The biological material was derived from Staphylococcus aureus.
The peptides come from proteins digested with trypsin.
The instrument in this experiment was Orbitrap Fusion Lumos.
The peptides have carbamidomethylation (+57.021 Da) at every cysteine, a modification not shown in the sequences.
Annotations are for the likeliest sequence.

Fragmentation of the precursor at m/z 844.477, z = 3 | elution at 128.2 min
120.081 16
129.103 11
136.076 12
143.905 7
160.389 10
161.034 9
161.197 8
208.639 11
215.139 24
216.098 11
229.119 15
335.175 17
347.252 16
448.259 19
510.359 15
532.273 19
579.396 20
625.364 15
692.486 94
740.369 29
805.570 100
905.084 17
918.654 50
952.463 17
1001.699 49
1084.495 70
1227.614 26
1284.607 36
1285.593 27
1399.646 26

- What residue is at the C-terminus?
  Residue: lysine (K).

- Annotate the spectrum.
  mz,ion
335.175,y3
448.259,y4
740.369,y6
1084.495,y9
1284.607,y11
1399.646,y12
579.396,b5
692.486,b6
805.570,b7
918.654,b8
510.359,b9++
129.103,y1-H2O
1001.699,b9-H2O
215.139,int LT
216.098,int NT
229.119,int LD
136.076,imm(Y)

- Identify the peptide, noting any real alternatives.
  IRPVLLLLTLDSLNTEYELGMK
Probability correct: 0.99

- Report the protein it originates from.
  Farnesyl diphosphate synthase (G0Y31_07805, A0A6G4N5E6), residues 45 to 66 (not unique: other genes encoding it, 5).

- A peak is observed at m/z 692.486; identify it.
  For m/z 692.486, the assignment is b6: the first 6 residues (IRPVLL), charge 1+.